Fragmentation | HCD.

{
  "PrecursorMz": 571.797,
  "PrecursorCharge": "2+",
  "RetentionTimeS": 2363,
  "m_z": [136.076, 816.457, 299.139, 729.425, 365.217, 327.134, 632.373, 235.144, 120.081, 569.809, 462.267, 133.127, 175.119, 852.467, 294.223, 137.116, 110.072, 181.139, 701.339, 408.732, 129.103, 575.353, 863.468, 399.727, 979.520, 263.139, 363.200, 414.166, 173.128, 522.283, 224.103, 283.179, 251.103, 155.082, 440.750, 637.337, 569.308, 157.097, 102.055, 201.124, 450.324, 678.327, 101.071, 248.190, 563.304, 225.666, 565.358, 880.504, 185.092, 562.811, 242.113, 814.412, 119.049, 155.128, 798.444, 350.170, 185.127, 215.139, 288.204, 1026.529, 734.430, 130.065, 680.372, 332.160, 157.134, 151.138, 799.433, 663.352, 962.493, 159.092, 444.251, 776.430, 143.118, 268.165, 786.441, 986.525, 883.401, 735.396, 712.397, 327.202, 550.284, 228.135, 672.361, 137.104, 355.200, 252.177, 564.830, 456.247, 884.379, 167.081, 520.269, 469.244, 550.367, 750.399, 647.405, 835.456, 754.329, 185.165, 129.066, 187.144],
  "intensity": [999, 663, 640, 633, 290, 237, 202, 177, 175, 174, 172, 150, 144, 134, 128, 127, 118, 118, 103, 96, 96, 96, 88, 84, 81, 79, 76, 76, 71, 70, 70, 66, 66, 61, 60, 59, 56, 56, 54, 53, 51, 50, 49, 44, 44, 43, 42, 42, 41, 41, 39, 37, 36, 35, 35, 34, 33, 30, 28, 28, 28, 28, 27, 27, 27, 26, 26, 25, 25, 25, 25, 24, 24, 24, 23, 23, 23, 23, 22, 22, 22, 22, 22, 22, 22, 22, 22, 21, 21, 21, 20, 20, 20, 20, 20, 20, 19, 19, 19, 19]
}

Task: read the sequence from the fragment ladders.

With a charge of 2+, the precursor at m/z 571.797 amounts to 1141.579 Da as a neutral molecule.

y series, read from the C-terminus, starting from water plus a proton (19.018):
y1 175.119: +156.101 = R
y3 363.200: +188.081 = maybe G + M, or S + T; order not shown
y4 462.267: +99.067 = V
y5 575.353: +113.086 = L/I
y6 632.373: +57.020 = G
y7 729.425: +97.052 = P
y8 816.457: +87.032 = S
y9 979.520: +163.063 = Y
From the last y ion up to MH+: 163.07 = Y

b ions: N-terminus first, starting mass one proton (1.007):
b2 327.134: +326.127 = perhaps Y + Y
b3 414.166: +87.032 = S

Sequence with mass gaps: YYSPGLV[188.081 Da]R. Read L as L or I.

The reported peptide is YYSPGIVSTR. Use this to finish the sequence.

Gap 188.081 -> ST (188.080)
The whole peptide comes to 1141.577 Da, against 1141.579 measured.

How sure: confident
Fragment matches: imm. Y 136.076 | internal-PG 155.082 | internal-SP-CO 157.097 | internal-SP-H2O 167.081 | y(1) 175.119 | internal-SP 185.092 | internal-SPG-H2O 224.103 | internal-SPG 242.113 | internal-YS 251.103 | internal-PGI 268.165 | a(2) 299.139 | b(2) 327.134 | internal-SPGI 355.200 | y(3) 363.200 | y(7)²⁺ 365.217 | y(8)-H2O²⁺ 399.727 | y(8)²⁺ 408.732 | b(3) 414.166 | y(4) 462.267 | y(5) 575.353 | y(6) 632.373 | y(7)-NH3 712.397 | y(7) 729.425 | y(8)-H2O 798.444 | y(8)-NH3 799.433 | y(8) 816.457 | y(9)-NH3 962.493 | y(9) 979.520